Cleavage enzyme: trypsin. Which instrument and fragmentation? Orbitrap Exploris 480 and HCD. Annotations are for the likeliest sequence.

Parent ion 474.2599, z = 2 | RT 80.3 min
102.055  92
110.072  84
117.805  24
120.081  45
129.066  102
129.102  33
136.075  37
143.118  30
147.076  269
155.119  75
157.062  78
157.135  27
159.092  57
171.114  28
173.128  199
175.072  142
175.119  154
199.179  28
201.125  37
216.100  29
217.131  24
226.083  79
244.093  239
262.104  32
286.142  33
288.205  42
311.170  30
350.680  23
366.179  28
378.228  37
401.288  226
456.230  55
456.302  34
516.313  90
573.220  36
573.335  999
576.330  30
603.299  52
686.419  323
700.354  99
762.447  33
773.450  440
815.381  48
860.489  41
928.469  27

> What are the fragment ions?
y5 = 573.335, y7 = 773.450, y6 = 686.419, a2 = 147.076, b3-H2O = 244.093, y3 = 401.288, internal SL-CO = 173.128, y1 = 175.119, b2 = 175.072, y4 = 516.313, b2-H2O = 157.062, y2 = 288.205, y8 = 860.489, y7-H2O^2 = 378.228, internal SL = 201.125, internal LGD = 286.142, b3 = 262.104

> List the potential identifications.
* SSSLGDLLR (99%)
Probable second peptide in the scan: VAWHIDPFGHSR/3 at m/z 474.57, with b2 = 171.114, y4 = 456.230, y5 = 603.299, y6 = 700.354, y7 = 815.381, y8 = 928.469